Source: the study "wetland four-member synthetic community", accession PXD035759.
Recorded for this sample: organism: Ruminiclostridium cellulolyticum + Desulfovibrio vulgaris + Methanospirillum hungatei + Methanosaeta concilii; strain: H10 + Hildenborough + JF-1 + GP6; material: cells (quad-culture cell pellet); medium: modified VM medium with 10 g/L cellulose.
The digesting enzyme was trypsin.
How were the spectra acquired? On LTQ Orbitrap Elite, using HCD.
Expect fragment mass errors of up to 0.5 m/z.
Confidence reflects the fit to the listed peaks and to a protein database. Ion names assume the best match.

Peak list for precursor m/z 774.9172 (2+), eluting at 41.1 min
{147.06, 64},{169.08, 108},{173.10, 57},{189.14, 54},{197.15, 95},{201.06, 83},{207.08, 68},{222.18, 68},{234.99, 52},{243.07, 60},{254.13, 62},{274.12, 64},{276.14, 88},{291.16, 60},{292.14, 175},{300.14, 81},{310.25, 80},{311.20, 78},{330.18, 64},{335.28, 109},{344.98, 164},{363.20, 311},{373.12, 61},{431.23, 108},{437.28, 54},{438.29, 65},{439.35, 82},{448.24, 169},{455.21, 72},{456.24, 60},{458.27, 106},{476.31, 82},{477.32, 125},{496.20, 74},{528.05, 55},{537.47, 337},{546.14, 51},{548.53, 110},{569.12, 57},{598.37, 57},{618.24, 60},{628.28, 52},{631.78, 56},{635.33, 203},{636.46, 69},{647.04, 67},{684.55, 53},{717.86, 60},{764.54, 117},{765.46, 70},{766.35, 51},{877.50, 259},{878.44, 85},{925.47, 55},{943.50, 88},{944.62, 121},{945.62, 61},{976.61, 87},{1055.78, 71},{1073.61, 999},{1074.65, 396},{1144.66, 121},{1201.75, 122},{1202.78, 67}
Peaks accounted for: 147.06 y1 +K, 291.16 y3 +SG, 477.32 y5 +SV, 548.53 y6 +A, 635.33 y7 +S, 764.54 y8 +E, 877.50 y9 +L, 439.35 y9(2+), 976.61 y10 +V, 1073.61 y11 +P, 537.47 y11(2+), 1144.66 y12 +A, 1201.75 y13 +G, 201.06 b2 +LS, 476.31 b5 +FGA, 274.12 y3-NH3, 330.18 b3-H2O, 458.27 b5-H2O, 173.10 a2, 448.24 a5, 636.46 y7 iso1, 765.46 y8 iso1, 878.44 y9 iso1, 1074.65 y11 iso1, 1202.78 y13 iso1
Ranked matches:
1. LSFGAPVLESASVSGK (very high)
Modified residues: none
Calculated mass: 1547.8195 Da
Share of listed intensity explained: 56%
Protein match: Large ribosomal subunit protein bL21 (rplU, B8I176)
Observed mass: 1547.820 Da